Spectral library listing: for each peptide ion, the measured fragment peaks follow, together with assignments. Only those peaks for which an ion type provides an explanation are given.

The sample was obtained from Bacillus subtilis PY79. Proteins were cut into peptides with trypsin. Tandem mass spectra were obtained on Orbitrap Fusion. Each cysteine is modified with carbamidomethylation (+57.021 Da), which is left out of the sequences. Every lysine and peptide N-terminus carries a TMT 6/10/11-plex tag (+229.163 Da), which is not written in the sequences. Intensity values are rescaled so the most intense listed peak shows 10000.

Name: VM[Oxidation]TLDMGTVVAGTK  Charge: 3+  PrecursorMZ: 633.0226
230.171 7483 = intact tag
376.277 5791 = y1+
459.314 888 = y2-H2O+
477.324 1804 = y2+
516.336 1374 = y3-H2O+
534.346 7510 = y3+
577.324 1700 = b3+
587.373 1460 = y4-H2O+
605.384 5810 = y4+
686.442 987 = y5-H2O+
690.408 1534 = b4+
704.453 2819 = y5+
741.437 2722 = b5-CH4SO+
805.435 10000 = b5+
929.499 1243 = b7-CH4SO+
936.475 1904 = b6+
993.497 3321 = b7+
1030.546 1313 = b8-CH4SO+
1076.534 7063 = b8-H2O+
1094.545 3531 = b8+
ID confidence: high

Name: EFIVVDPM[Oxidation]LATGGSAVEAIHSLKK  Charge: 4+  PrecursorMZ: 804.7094
110.072 588 = imm H
120.081 535 = imm F
215.103 299 = VD internal
230.171 1947 = intact tag
245.096 2206 = PM[Oxidation] internal
358.181 589 = PM[Oxidation]L internal
359.214 862 = b1+
360.124 331 = DPM[Oxidation] internal
376.277 1521 = y1+
506.283 1863 = b2+
591.372 385 = a3+
619.367 3850 = b3+
690.441 258 = a4+
718.436 5049 = b4+
733.535 772 = y2+
817.504 2472 = b5+
846.619 714 = y3+
932.531 10000 = b6+
933.651 2754 = y4+
1029.584 912 = b7+
1070.710 4980 = y5+
1112.625 251 = b8-CH4SO+
1176.616 1022 = b8+
1183.798 1223 = y6+
1254.831 2078 = y7+
1383.873 1606 = y8+
1482.945 903 = y9+
1641.008 601 = y11+
1698.032 695 = y12+
1755.057 1949 = y13+
1856.102 3489 = y14+
1909.134 874 = y15-H2O+
1927.141 1830 = y15+
2040.223 551 = y16+
ID confidence: fairly high

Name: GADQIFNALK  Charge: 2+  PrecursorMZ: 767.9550
120.081 642 = imm F
230.171 6787 = intact tag
244.093 355 = DQ internal
259.197 454 = a1+
262.119 440 = FN internal
287.192 1397 = b1+
315.131 404 = ADQ internal
330.235 1308 = a2+
333.156 462 = FNA internal
358.230 1026 = b2+
376.277 4430 = y1+
473.257 10000 = b3+
489.361 2021 = y2+
560.398 1736 = y3+
573.321 1205 = a4+
601.316 7279 = b4+
657.414 613 = y4-NH3+
674.441 1972 = y4+
686.405 2455 = a5+
714.400 4134 = b5+
759.443 276 = p-NH3++
821.510 2849 = y5+
833.474 1052 = a6+
861.469 2403 = b6+
934.593 959 = y6+
947.516 813 = a7+
975.511 4315 = b7+
1018.553 857 = a8+
1045.626 555 = y7-NH3+
1046.548 3053 = b8+
1062.652 1139 = y7+
1131.633 349 = a9+
1159.632 1447 = b9+
1534.902 8406 = p+
ID confidence: high

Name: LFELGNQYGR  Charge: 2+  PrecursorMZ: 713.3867
101.071 389 = imm Q
120.081 688 = imm F
136.076 2531 = imm Y
158.093 756 = y1-NH3+
175.119 1235 = y1+
215.115 453 = y2-NH3+
230.171 10000 = intact tag
232.141 351 = y2+
300.131 336 = GNQ internal
315.260 2224 = a1+
343.255 2197 = b1+
378.178 526 = y3-NH3+
395.205 612 = y3+
462.329 383 = a2+
490.324 1421 = b2+
523.264 371 = y4+
591.372 672 = a3+
619.367 3958 = b3+
620.281 302 = y5-NH3+
694.329 1256 = y6+
704.455 319 = a4+
732.452 1458 = b4+
789.473 1995 = b5+
807.413 2514 = y7+
875.521 801 = a6+
903.516 1813 = b6+
936.456 1179 = y8+
1003.581 329 = a7+
1031.574 1124 = b7+
1083.524 3938 = y9+
1425.773 7252 = p+
ID confidence: high

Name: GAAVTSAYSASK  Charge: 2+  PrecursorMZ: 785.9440
136.076 531 = imm Y
230.171 9500 = intact tag
259.197 827 = a1+
287.192 2599 = b1+
330.235 2833 = a2+
358.230 5194 = b2+
376.277 2865 = y1+
401.272 2567 = a3+
429.267 10000 = b3+
463.309 3871 = y2+
500.341 2643 = a4+
528.336 7105 = b4+
534.346 2556 = y3+
601.389 599 = a5+
611.373 728 = b5-H2O+
621.379 4473 = y4+
629.384 3784 = b5+
688.422 763 = a6+
698.406 2243 = b6-H2O+
716.416 4579 = b6+
769.443 1692 = b7-H2O+
776.943 638 = p-H2O++
855.479 2251 = y6+
922.522 1167 = a8+
924.497 441 = y7-H2O+
942.511 3120 = y7+
950.517 3663 = b8+
1009.551 565 = a9+
1019.536 772 = b9-H2O+
1025.547 558 = y8-H2O+
1037.549 2565 = b9+
1043.559 5375 = y8+
1080.596 440 = a10+
1090.572 1030 = b10-H2O+
1108.581 792 = b10+
1142.630 1562 = y9+
1167.626 383 = a11+
1195.619 1053 = b11+
ID confidence: high